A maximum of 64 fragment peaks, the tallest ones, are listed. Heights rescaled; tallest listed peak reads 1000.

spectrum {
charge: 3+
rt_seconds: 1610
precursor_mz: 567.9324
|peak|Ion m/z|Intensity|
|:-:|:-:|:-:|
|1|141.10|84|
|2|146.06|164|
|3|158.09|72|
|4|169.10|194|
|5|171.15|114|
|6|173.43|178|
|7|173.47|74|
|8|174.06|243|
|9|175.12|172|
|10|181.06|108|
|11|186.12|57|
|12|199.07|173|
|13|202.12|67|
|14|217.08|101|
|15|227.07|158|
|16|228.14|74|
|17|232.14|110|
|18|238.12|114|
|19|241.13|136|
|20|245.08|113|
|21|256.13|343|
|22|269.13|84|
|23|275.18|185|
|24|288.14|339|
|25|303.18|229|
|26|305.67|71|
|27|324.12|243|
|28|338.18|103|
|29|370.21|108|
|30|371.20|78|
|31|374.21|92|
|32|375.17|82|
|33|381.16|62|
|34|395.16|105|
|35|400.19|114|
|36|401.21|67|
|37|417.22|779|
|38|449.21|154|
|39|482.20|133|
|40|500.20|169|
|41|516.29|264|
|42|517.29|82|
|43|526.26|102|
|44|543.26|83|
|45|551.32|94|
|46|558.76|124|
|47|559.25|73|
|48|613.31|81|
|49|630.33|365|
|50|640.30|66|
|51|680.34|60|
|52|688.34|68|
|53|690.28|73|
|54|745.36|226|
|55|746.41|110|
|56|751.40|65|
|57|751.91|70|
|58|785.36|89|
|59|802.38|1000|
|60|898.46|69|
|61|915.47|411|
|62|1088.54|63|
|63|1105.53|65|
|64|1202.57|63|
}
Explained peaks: 802.38 y8, 417.22 y4, 915.47 y9, 630.33 y6, 256.13 internal PAS, 288.14 internal PW[Trp->Kynurenin], 516.29 y5, 324.12 b3-H2O, 303.18 y3, 745.36 y7, 169.10 internal PA, 175.12 y1, 500.20 b5, 227.07 b2-H2O, 400.19 y4-NH3, 238.12 internal PAS-H2O, 245.08 b2, 232.14 y2, 395.16 b4-H2O, 217.08 a2, 785.36 y8-NH3, 141.10 internal PA-CO, 543.26 internal PASPW[Trp->Kynurenin], 613.31 y6-NH3, 158.09 y1-NH3, 1105.53 y10
Suggested sequence: EDPASPW[Trp->Kynurenin]LGDNVNAGR
Est. probability: 90%
Other possibilities: none
Mods: oxidation to kynurenine on W7; Formula: C71H108N22O27; Bonds covered: 12 of 15; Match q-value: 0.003; Protein: Major outer membrane protein (HMPREF0397_1003, D5RCR8); Position in protein: 78-93; Taxon: Fusobacterium nucleatum; Measured neutral mass: 1700.775 Da

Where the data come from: The sample comes from Fusobacterium nucleatum subsp. nucleatum ATCC 23726. Experimental condition: strain: ATCC 23726. Protease for the digest: trypsin. Note that the data were acquired on Orbitrap Fusion with HCD fragmentation.